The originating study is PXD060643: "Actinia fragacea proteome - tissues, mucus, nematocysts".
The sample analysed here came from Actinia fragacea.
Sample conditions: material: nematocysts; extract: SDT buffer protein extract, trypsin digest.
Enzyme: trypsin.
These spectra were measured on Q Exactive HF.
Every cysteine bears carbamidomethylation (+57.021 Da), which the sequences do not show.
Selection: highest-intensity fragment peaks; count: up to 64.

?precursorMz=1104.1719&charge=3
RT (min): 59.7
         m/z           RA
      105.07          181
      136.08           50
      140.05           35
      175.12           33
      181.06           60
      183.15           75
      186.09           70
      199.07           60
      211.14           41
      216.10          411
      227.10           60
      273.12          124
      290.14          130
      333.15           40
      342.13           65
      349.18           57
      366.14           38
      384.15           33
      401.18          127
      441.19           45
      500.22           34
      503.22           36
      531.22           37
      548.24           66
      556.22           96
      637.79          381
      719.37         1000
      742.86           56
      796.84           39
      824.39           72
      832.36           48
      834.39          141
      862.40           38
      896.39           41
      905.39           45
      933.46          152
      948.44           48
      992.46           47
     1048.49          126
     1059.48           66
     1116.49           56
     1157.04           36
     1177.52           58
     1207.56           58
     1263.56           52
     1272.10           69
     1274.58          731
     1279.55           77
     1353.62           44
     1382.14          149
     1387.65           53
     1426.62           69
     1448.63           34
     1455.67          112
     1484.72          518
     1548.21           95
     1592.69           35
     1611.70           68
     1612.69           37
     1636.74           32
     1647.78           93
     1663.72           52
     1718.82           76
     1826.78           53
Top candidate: SQGQFGYETSELHQAYPLPEDVDPSSVSSR, 99%
Modified residues: none
Precursor error: -3.7 ppm
Intensity explained: 84%
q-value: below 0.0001
Measured neutral mass: 3309.494 Da
Order not fixed by the main ion series: S1-Q2, S10-L12, H13-Q14, P24-V27
Fragment matches: y1 at 175.12, y3 at 349.18, y7 at 719.37, y8 at 834.39, y9 at 933.46, y10 at 1048.49, y11 at 1177.52, y12 at 1274.58, y12++ at 637.79, y13 at 1387.65, y14 at 1484.72, y14++ at 742.86, y15 at 1647.78, y15++ at 824.39, y16 at 1718.82, y18++ at 992.46, y21++ at 1157.04, y22++ at 1207.56, y23++ at 1272.10, y24++ at 1353.62, y25++ at 1382.14, y26++ at 1455.67, y28++ at 1548.21, b2 at 216.10, b3 at 273.12, b4 at 401.18, b5 at 548.24, b14 at 1592.69, b14++ at 796.84, b15 at 1663.72, b15++ at 832.36, b16 at 1826.78, b2-NH3 at 199.07, b4-NH3 at 384.15, b5-NH3 at 531.22, b16-NH3++ at 905.39, int PL-CO at 183.15, int QG at 186.09, int PL at 211.14, int PE at 227.10, int GQF at 333.15, int PED at 342.13, int PEDV at 441.19, int HQAY at 500.22, int PEDVD at 556.22, imm(Y) at 136.08